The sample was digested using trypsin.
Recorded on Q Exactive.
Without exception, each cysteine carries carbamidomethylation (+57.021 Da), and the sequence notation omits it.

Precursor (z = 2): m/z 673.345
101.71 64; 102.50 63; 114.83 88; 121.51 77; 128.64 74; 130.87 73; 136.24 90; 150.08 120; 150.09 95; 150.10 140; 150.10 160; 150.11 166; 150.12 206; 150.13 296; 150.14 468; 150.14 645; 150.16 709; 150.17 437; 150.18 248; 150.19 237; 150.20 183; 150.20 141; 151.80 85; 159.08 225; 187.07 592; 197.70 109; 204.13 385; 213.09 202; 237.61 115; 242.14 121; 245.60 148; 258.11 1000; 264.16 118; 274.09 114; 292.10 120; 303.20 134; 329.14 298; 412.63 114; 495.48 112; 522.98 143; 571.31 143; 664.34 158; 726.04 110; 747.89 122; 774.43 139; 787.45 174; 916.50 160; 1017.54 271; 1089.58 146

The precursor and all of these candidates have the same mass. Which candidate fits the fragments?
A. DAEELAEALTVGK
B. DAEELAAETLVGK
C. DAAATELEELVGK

Result: C, DAAATELEELVGK. b and y ions matched to peaks: 3 for A, 3 for B and 8 for C.

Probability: 0.99
Ions assigned: y2 = 204.13, y3 = 303.20, y7 = 787.45, y8 = 916.50, y9 = 1017.54, b2 = 187.07, b3 = 258.11, b4 = 329.14, y11-18^2 = 571.31, a2 = 159.08, precursor-18^2 = 664.34